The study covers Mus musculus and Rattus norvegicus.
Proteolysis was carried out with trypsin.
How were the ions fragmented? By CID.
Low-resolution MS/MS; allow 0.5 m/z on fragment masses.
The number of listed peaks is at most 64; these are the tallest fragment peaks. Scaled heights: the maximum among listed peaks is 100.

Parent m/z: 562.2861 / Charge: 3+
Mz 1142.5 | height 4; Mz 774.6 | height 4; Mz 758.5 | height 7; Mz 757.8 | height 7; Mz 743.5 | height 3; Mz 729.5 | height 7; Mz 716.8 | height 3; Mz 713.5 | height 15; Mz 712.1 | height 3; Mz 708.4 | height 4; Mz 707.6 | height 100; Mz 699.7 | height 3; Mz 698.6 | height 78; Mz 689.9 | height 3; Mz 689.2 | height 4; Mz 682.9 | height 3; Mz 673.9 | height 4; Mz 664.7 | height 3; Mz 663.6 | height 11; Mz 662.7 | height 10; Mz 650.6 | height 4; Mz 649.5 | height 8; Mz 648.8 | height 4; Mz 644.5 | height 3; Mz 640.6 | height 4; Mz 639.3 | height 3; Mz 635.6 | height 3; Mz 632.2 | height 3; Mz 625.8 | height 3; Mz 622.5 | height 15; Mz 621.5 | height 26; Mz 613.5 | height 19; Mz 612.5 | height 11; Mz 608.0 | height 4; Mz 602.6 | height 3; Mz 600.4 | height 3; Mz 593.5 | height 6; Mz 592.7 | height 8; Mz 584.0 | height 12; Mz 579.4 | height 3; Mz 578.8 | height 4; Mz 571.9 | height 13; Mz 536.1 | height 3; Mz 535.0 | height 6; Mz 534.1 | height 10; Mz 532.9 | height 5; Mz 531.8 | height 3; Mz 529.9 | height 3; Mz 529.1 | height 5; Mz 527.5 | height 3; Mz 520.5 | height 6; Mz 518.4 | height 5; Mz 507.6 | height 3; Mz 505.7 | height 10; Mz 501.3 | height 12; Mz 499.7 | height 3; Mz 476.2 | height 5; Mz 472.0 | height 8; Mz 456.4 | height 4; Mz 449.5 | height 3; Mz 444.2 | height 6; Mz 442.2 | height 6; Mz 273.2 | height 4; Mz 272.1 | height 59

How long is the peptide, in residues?
The peptide has 16 residues.

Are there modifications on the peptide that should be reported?
Yes, it is modified: oxidation on M10.

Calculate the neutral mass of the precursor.
First m/z − 1.00728, then × 3: 1683.836 Da.

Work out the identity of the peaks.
{"444.2": "y4", "501.3": "y5", "600.4": "y6", "472.0": "y13+++", "757.8": "y14++", "505.7": "y14+++", "592.7": "b11++", "621.5": "b12++", "584.0": "b11-H2O++", "612.5": "b12-H2O++", "272.1": "y2 or b3", "698.6": "b14-H2O++ or y13-H2O++", "707.6": "y13++ or b14++"}

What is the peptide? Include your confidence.
GLTPLFHTAM[Oxidation]VGGDPR
ID confidence: 99%
Also possible: none

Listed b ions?
b11 and b12.

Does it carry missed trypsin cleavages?
No missed sites.